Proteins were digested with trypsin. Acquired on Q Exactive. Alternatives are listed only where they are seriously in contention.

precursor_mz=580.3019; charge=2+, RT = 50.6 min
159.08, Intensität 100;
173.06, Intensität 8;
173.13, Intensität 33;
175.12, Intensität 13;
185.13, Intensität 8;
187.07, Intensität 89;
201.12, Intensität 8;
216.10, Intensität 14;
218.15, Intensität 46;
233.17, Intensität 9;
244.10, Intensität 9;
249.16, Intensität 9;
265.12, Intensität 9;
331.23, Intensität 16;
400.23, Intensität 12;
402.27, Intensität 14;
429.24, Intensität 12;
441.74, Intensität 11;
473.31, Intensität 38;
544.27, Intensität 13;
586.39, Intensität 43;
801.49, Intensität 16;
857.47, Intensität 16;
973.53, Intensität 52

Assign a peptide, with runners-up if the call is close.
1. GEGDSQLAAIAK, probability 99%

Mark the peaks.
159.08,a2
173.06,internal-GD
185.13,internal-LA
187.07,b2
201.12,y2-NH3
216.10,a3
218.15,y2
244.10,b3
331.23,y3
402.27,y4
473.31,y5
586.39,y6
801.49,y8
973.53,y10

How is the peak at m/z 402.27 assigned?
m/z 402.27 represents y4, namely the last 4 residues (AIAK), charge 1+.

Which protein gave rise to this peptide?
Uncharacterized protein (THAPSDRAFT_261275, B8BTT8, Thalassiosira pseudonana), residues 112 to 123.